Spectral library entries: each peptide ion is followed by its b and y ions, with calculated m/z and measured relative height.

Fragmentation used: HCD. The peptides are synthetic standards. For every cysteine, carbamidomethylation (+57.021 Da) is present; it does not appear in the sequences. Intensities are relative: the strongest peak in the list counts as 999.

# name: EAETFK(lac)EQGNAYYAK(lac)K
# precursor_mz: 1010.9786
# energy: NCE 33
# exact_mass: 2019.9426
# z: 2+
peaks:
347.229(999) "y2"
418.266(971) "y3"
1243.595(903) "y10"
986.494(883) "y8"
581.329(849) "y4"
1443.711(599) "y11"
744.393(527) "y5"
1114.553(449) "y9"
815.430(316) "y6"
330.130(301) "b3"
201.087(277) "b2"
147.113(252) "y1"
929.473(202) "y7"
1590.780(163) "y12"
907.404(153) "b7"
778.362(138) "b6"
1691.828(68) "y13"

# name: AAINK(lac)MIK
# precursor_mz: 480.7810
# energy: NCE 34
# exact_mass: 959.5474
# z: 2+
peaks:
705.396(999) "y5"
818.480(515) "y6"
147.113(484) "y1"
591.353(289) "y4"
143.081(238) "b2"
391.237(202) "y3"
260.197(144) "y2"
889.518(136) "y7"
256.166(76) "b3"
409.744(50) "y6^2+"
570.325(27) "b5"
370.208(24) "b4"

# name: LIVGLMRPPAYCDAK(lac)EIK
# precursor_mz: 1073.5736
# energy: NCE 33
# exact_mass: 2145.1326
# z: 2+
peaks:
783.491(999) "b7"
260.197(741) "y2"
660.393(666) "y5"
227.175(617) "b2"
147.113(536) "y1"
389.239(388) "y3"
589.356(328) "y4"
383.265(262) "b4"
1211.697(229) "b11"